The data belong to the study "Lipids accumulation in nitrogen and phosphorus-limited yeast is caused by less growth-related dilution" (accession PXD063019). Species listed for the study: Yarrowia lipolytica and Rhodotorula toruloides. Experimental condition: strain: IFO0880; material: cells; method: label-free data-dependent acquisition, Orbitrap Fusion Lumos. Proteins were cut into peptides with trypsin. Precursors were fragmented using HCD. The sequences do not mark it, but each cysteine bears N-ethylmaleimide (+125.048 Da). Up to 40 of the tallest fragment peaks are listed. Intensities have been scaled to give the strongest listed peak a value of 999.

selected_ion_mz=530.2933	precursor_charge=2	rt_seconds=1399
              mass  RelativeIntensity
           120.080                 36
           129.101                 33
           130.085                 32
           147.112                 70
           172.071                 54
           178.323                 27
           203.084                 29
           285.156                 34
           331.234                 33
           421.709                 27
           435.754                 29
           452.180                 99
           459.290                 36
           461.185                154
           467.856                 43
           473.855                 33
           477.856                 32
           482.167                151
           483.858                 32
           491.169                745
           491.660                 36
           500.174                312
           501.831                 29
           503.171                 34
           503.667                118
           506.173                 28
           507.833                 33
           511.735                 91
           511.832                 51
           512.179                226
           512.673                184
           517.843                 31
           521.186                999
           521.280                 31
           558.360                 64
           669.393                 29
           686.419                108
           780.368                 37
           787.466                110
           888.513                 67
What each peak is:
- 129.101: y1-H2O
- 130.085: y1-NH3
- 147.112: y1
- 172.071: b2
- 331.234: y3
- 435.754: y8-H2O 2+
- 459.290: y4
- 558.360: y5
- 669.393: y6-NH3
- 686.419: y6
- 787.466: y7
- 888.513: y8
Matches: {"GNTTQVQAIK": 0.99}
PTMs: none
Error: +0.0 ppm
Intensity explained: 15%
Bonds covered: 7 of 9
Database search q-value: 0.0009
Precursor neutral mass: 1058.572 Da
Stretches of unproven order: G1-N2, A8-I9